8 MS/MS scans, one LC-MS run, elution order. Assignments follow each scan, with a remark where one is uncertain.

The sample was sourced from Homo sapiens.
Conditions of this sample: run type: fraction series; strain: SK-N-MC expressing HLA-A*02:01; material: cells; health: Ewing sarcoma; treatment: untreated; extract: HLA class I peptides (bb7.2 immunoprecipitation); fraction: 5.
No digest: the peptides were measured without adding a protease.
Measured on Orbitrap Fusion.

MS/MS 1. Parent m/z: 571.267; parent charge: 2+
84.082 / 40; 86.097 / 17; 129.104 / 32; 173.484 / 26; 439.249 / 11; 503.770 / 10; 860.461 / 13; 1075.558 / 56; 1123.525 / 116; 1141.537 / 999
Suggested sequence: not identified

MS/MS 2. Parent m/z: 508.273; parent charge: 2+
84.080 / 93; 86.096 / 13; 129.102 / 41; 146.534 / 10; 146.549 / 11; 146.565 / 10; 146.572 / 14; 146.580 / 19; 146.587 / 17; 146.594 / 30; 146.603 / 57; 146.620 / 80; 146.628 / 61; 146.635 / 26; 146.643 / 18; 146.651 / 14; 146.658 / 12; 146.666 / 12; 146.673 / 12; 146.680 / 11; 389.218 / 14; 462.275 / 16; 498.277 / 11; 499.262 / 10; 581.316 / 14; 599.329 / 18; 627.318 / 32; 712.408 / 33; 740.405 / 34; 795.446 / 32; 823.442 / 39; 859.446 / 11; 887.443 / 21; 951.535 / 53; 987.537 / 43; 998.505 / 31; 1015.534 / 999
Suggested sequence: KM(+15.99)LHTAGGKG
Match confidence: probable
Could also be: none found
Peaks accounted for: 84.080 (imm K-NH3); 86.096 (imm L/I); 389.218 (b3); 499.262 (precursor-H2O++); 599.329 (a5); 627.318 (b5); 740.405 (y8); 823.442 (y9-CH4SO); 887.443 (y9); 1015.534 (precursor)

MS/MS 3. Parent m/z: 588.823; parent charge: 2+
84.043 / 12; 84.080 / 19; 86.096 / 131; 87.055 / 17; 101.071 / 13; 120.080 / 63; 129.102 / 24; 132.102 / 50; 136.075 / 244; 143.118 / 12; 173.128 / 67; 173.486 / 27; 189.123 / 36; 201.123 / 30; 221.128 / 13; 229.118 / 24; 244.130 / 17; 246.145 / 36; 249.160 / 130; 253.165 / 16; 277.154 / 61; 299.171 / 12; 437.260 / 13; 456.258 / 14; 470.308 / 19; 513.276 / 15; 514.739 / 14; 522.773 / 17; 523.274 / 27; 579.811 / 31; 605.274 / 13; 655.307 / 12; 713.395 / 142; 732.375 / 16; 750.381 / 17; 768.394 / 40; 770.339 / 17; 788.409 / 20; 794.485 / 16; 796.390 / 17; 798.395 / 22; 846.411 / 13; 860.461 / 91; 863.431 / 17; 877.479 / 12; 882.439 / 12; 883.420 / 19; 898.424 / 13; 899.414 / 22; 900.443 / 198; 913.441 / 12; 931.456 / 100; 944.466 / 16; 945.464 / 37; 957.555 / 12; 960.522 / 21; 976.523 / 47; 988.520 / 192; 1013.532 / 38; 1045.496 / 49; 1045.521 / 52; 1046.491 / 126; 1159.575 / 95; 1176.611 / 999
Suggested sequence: SLLRQDFQGL
Match confidence: secure
Could also be: none found
Peaks accounted for: 84.043 (imm Q-NH3); 86.096 (imm L/I); 101.071 (imm Q); 120.080 (imm F); 132.102 (y1); 173.128 (a2); 189.123 (y2); 201.123 (b2); 299.171 (y3-H2O); 470.308 (b4); 513.276 (int(LRQD)); 523.274 (b9++); 579.811 (precursor-H2O++); 713.395 (b6); 846.411 (y7-NH3); 860.461 (b7); 863.431 (y7); 960.522 (a8); 976.523 (y8); 988.520 (b8)
Likely interfering peptide: YLDKTFYNL, 2+, precursor 588.80. Ions: 246.145 (y2); 277.154 (b2); 768.394 (b6); 900.443 (y7); 931.456 (b7); 1013.532 (y8); 1045.496 (b8)

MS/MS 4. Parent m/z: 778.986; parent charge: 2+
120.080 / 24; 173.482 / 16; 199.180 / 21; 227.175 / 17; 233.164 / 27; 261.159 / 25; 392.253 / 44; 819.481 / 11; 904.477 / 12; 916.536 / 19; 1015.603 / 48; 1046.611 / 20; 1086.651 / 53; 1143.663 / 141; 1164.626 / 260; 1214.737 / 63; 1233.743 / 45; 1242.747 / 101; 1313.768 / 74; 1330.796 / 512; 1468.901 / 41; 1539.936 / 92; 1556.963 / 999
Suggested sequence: not identified

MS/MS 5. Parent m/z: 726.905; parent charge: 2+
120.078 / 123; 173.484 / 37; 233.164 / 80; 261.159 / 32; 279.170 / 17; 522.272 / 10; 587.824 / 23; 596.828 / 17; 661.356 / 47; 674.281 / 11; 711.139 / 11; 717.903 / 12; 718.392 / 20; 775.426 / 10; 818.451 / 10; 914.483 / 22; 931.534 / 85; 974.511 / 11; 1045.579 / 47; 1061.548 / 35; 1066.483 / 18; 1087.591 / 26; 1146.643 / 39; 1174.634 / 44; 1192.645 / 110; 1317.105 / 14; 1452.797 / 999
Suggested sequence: FIFNPRTGQLFL
Match confidence: secure
Could also be: none found
Peaks accounted for: 120.078 (imm F); 233.164 (a2); 261.159 (b2); 279.170 (y2); 522.272 (b4); 587.824 (b10++); 596.828 (y10++); 661.356 (b11++); 717.903 (precursor-H2O++); 718.392 (precursor-NH3++); 775.426 (b6); 931.534 (y8); 1045.579 (y9); 1061.548 (b9); 1146.643 (a10); 1174.634 (b10); 1192.645 (y10); 1452.797 (precursor)

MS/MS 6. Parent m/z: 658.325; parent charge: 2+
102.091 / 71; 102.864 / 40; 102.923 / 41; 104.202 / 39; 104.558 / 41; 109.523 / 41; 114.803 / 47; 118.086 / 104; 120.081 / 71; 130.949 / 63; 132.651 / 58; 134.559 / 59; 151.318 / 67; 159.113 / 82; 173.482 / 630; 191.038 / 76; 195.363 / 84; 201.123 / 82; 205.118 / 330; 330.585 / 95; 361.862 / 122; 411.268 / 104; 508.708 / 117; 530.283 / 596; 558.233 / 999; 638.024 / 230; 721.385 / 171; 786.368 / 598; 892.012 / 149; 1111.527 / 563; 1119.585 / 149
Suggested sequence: WLDEELPDLSV
Match confidence: favoured
Could also be: none found
Peaks accounted for: 118.086 (y1); 205.118 (y2); 530.283 (y5); 786.368 (b6); 1111.527 (b9)

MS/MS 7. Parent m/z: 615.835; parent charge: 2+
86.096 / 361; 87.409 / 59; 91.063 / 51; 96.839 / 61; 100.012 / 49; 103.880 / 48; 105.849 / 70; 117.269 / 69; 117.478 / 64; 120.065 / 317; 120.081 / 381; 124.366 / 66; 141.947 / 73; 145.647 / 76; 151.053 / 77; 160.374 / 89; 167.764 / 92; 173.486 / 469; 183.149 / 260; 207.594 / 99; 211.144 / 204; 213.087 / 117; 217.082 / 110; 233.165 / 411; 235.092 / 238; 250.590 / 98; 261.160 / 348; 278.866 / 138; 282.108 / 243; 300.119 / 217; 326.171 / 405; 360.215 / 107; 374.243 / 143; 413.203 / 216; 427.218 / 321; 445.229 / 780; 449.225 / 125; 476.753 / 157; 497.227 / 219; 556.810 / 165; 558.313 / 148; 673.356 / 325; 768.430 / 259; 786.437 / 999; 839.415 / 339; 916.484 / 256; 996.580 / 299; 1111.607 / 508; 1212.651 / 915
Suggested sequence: FILPDSLPLDT
Match confidence: probable
Could also be: none found
Peaks accounted for: 86.096 (imm L/I); 120.065 (y1); 120.081 (imm F); 183.149 (int(LP-CO)); 211.144 (int(LP)); 213.087 (int(PD)); 217.082 (y2-H2O); 233.165 (a2); 235.092 (y2); 261.160 (b2); 282.108 (int(PDS-H2O)); 300.119 (int(PDS)); 326.171 (int(LPD)); 374.243 (b3); 413.203 (int(LPDS)); 427.218 (y4-H2O); 445.229 (y4); 558.313 (y5); 673.356 (b6); 768.430 (b7-H2O); 786.437 (b7); 839.415 (y8-H2O); 996.580 (b9); 1111.607 (b10)

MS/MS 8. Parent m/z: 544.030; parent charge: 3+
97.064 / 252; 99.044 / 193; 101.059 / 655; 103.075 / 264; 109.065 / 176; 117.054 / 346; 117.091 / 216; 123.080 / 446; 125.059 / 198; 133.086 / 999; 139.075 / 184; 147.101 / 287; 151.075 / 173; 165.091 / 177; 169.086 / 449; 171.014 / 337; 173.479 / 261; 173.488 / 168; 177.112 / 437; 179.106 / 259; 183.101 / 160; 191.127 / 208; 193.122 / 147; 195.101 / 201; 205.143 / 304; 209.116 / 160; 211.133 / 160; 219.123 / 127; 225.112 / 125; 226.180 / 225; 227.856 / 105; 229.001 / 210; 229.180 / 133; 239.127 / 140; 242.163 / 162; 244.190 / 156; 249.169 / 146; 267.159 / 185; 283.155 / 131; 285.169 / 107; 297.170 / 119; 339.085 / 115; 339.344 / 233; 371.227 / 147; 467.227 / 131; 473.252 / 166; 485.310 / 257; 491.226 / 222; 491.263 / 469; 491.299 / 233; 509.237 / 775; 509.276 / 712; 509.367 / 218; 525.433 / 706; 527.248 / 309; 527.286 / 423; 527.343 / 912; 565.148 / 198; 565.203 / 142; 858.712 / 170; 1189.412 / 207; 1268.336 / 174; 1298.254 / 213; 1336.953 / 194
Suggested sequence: no reliable match